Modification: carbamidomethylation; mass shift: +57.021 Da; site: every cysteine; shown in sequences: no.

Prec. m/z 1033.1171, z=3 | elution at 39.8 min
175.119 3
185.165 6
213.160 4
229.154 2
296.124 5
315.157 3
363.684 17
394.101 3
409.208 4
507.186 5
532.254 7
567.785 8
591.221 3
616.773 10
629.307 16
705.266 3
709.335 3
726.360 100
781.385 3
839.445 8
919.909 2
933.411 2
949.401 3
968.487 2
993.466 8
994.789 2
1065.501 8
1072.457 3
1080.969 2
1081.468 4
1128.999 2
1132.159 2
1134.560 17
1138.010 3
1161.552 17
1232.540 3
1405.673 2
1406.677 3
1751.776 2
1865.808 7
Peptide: LVSAEGSHPDPAPFCADNPS(+79.97)ELPPPMER
Reliability: fairly confident, 90%
Alternatives: none in contention
Mods: phosphorylation on S20
Molecular formula: C130H198N35O47PS2
Theoretical neutral mass: 3096.3358 Da
Precursor error: -2.1 ppm
Intensity explained: 89%
Backbone bonds with an ion: 13 of 27
Fragment annotation: y1 at 175.119; a2 at 185.165; b2 at 213.160; y5++ at 315.157; y6++ at 363.684; internal PS(+79.97)E at 394.101; internal PS(+79.97)EL at 507.186; y4 at 532.254; y10-H3PO4++ at 567.785; internal PFCAD at 591.221; y10++ at 616.773; y5 at 629.307; internal PFCADN at 705.266; y6-NH3 at 709.335; y6 at 726.360; b8 at 781.385; y7 at 839.445; y16-H3PO4++ at 919.909; b18++ at 933.411; y8 at 968.487; b10 at 993.466; b21-H3PO4++ at 1080.969; b21-H3PO4++ isotope at 1081.468; y10-H3PO4 at 1134.560; b12 at 1161.552; y10 at 1232.540; b14 at 1405.673; b14 isotope at 1406.677; b17 at 1751.776; b18 at 1865.808

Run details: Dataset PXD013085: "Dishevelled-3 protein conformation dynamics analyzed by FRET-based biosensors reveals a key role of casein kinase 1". The sample analysed here came from Homo sapiens. The sample: strain: HEK293; material: immunoprecipitated FLAG-DVL3 gel band from cells; genotype: FLAG-DVL3 overexpression; extract: TiO2 phosphopeptide enrichment; method: nanoLC-MS/MS DDA HCD, 65 min gradient. Digestion: trypsin. Peptide fragmentation: HCD.